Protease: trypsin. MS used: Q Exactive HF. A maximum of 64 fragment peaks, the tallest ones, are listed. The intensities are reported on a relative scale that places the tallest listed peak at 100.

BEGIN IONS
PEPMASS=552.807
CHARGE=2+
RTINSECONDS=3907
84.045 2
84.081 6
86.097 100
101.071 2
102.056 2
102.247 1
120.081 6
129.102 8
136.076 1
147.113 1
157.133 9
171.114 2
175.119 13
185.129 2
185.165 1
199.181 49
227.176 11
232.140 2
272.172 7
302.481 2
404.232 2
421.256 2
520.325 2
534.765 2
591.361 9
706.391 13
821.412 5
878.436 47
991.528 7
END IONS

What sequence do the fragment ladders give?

The 2+ precursor at m/z 552.807 corresponds to a neutral mass of 1103.599 Da.

y ladder as read from the C-terminus, with water plus a proton (19.018) as the base:
y1 175.119: +156.101 = R
y3 421.256: +246.137 = a gap that could be F + V
y4 520.325: +99.069 = V
y5 591.361: +71.036 = A
y6 706.391: +115.030 = D
y7 821.412: +115.021 = D
y8 878.436: +57.024 = G
y9 991.528: +113.092 = L/I
Delta (MH+ - last y): 113.08 = L/I

So far the sequence reads LLGDDAV<246.137>R, with masses in place of the unread parts. I and L are not distinguished.

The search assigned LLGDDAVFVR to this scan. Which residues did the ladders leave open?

246.137 Da is FV, whose residues add up to 246.137.
Peptide mass: 1103.598 Da (calculated).

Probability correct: 0.99
What each peak is:
L/I immonium 86.097
F immonium 120.081
int(LG) 171.114
y1 175.119
a2 199.181
b2 227.176
y3-NH3 404.232
y3 421.256
y4 520.325
y5 591.361
y6 706.391
y7 821.412
y8 878.436
y9 991.528